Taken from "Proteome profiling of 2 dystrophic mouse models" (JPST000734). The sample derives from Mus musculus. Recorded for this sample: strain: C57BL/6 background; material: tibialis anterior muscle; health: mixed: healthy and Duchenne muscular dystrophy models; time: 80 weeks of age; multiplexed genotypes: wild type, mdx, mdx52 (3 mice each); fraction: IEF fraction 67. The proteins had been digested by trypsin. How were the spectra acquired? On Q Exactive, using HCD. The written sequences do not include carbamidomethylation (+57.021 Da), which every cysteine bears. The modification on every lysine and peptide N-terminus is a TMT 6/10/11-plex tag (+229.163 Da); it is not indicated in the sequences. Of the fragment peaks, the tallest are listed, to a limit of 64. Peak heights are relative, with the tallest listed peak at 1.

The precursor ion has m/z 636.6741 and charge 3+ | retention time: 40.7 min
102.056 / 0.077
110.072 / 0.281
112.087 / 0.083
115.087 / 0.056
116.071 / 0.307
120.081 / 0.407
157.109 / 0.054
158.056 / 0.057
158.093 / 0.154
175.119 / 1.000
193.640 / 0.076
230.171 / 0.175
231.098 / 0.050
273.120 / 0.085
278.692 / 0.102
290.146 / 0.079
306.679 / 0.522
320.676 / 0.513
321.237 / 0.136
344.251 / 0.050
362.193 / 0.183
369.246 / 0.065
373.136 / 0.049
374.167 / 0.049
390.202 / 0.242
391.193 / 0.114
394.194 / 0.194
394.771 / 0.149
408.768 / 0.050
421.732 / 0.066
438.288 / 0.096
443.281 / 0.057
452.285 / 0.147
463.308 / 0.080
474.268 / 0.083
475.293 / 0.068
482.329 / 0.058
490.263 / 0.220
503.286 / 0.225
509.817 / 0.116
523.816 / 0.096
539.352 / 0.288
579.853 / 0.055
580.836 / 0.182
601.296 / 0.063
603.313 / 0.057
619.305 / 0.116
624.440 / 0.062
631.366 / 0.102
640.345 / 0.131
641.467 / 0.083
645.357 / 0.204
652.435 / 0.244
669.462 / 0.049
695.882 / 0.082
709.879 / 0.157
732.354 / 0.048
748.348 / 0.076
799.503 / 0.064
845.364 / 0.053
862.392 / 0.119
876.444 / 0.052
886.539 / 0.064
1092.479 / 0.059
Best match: RIGIFSE(+14.02)NEEVTDR (90%)
Intensity explained: 55%; Backbone bonds with an ion: 12 of 13; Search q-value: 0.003; Protein: Sarcoplasmic/endoplasmic reticulum calcium ATPase 1 (Atp2a1, Q8R429); Location: 638-651; Observed mass: 1907.000 Da; Stretches of unproven order: I2-G3
Ion assignments: {"102.06": "Imm-E", "112.09": "Imm-R-17", "120.08": "Imm-F", "157.11": "y1-18", "158.09": "y1-17", "175.12": "y1", "193.64": "b1(2+)", "230.17": "cleaved tag", "231.10": "int(SE(+14.02))", "273.12": "y2-17", "278.69": "b3(2+)", "290.15": "y2", "373.14": "int(NEE)", "374.17": "y3-17", "391.19": "y3", "408.77": "b5(2+)", "443.28": "b6-18(2+)", "452.29": "b6(2+)", "482.33": "b2-17", "490.26": "y4", "523.82": "b7(2+)", "539.35": "b3-17", "580.84": "b8(2+)", "601.30": "y5-18", "619.31": "y5", "641.47": "a4", "645.36": "b9(2+)", "652.44": "b4-17", "669.46": "b4", "709.88": "b10(2+)", "748.35": "y6", "799.50": "b5-17", "845.36": "y7-17", "862.39": "y7", "886.54": "b6-17", "1092.48": "y9"}